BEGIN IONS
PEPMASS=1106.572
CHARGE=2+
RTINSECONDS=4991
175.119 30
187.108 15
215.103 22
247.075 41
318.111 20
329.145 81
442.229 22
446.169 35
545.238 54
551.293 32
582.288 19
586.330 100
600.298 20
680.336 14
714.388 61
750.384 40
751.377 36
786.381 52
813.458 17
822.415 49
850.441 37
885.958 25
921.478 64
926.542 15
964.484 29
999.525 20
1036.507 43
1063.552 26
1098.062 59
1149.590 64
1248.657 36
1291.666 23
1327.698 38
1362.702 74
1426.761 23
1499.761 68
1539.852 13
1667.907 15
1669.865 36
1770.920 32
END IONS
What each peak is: 175.119 = y1; 187.108 = a2; 215.103 = b2; 329.145 = b3; 442.229 = b4; 551.293 = y4; 582.288 = b6-H2O; 600.298 = b6; 680.336 = y5; 750.384 = y13++; 751.377 = y6; 822.415 = y7; 850.441 = b8; 885.958 = y16++; 921.478 = y8; 964.484 = b9; 999.525 = y18++; 1036.507 = y9; 1063.552 = b10; 1098.062 = precursor-NH3++; 1149.590 = y10; 1248.657 = y11; 1291.666 = b12; 1362.702 = y12; 1499.761 = y13; 1669.865 = y15; 1770.920 = y16
Ranking:
1. DVNITGLHNVLDVAAEYNVR - firm, 99%
Modifications: none
Elemental formula: C96H154N28O32
Calculated monoisotopic mass: 2211.1284 Da
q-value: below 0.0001
Protein: L-threonine 3-dehydrogenase, mitochondrial (Tdh, Q8K3F7)
Taxon: Mus musculus
Precursor neutral mass: 2211.129 Da
Order not fixed by the main ion series: D1-V2, Y17-V19

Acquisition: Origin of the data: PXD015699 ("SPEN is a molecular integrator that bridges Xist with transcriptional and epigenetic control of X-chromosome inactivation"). The analysed material came from Mus musculus. Conditions of this sample: material: nuclear extract; extract: GFP-trap immunoprecipitate. Protease for the digest: trypsin. Acquisition: HCD on Q Exactive HF-X.